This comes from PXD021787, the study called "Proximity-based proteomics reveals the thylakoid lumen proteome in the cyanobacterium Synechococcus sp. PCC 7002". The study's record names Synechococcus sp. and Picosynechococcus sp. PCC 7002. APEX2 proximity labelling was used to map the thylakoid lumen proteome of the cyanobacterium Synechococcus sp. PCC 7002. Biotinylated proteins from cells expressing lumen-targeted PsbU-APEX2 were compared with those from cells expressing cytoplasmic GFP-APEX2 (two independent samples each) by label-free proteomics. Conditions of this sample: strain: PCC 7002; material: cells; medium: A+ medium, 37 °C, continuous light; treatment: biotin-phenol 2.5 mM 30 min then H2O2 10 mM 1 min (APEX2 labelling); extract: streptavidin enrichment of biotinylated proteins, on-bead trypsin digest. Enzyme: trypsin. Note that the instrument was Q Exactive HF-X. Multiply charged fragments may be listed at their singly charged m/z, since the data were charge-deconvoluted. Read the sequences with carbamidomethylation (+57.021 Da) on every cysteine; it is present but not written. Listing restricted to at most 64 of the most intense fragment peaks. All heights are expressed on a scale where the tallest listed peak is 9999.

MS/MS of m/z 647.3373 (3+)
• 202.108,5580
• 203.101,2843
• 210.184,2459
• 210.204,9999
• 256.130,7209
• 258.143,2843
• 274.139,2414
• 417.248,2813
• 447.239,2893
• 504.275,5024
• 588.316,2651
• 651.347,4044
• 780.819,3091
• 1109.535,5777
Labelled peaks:
mz,ion
256.130,b3-H2O
1109.535,y10
504.275,y5
651.347,y6
447.239,y8^2
203.101,b2
258.143,y2-NH3
417.248,y4
274.139,b3
Shortlist:
1) TTALNTTKSEEIFSAAQK	good
Molecular formula: C83H138N22O31; Precursor mass error: +0.1 ppm; Share of listed intensity explained: 60%; Cleavages seen: 7 of 17; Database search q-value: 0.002; Protein: Glutamate-1-semialdehyde 2,1-aminomutase (hemL, B1XIT5); Location: 3-20; Neutral mass: 1938.990 Da; Cleavage: one end was not made by the enzyme